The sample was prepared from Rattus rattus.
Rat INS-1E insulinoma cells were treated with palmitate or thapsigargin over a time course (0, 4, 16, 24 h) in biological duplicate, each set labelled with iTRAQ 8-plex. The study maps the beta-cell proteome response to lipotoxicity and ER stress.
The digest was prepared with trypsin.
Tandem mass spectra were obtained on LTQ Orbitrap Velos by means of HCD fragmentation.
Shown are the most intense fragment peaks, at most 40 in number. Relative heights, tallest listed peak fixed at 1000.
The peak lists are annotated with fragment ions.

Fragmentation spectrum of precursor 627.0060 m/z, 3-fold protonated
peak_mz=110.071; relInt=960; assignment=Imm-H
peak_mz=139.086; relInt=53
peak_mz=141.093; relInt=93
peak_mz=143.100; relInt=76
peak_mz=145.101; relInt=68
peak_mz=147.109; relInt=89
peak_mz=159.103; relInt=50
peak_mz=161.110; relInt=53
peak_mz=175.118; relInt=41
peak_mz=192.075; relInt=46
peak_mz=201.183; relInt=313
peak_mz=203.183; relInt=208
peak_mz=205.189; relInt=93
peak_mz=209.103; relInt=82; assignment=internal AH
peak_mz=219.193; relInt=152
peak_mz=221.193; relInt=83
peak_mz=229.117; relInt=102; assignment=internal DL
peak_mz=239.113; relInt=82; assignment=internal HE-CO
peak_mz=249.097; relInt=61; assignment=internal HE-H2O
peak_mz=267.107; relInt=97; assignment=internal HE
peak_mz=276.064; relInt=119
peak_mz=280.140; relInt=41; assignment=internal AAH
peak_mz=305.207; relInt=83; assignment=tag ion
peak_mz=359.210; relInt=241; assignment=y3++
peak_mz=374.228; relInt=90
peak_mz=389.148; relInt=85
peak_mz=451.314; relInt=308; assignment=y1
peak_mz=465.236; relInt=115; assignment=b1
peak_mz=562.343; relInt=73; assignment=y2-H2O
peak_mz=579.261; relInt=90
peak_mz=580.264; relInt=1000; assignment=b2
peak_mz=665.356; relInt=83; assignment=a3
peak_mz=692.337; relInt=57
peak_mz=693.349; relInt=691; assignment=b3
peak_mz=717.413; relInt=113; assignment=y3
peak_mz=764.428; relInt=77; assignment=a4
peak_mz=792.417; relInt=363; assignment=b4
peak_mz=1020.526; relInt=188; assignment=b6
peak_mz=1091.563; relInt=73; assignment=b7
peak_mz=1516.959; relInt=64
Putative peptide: [+304.2054]-C[+57.0215]DLVLDAAHEK[+304.2054]
P(correct): 90%
PTMs: an iTRAQ 8-plex tag on the N-terminus, carbamidomethylation on C1 and an iTRAQ 8-plex tag on K11
Molecular formula: C67[13C]14H135N21[15N]2O25S
Theoretical neutral mass: 1878.0131 Da
Bond coverage: 8 of 10
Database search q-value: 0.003
Protein: Ataxin 2 (Atxn2, A0A8I5ZRB2)
Protein positions: 402-412
Precursor neutral mass: 1877.996 Da
Order not fixed by the main ion series: L5-D6, H9-E10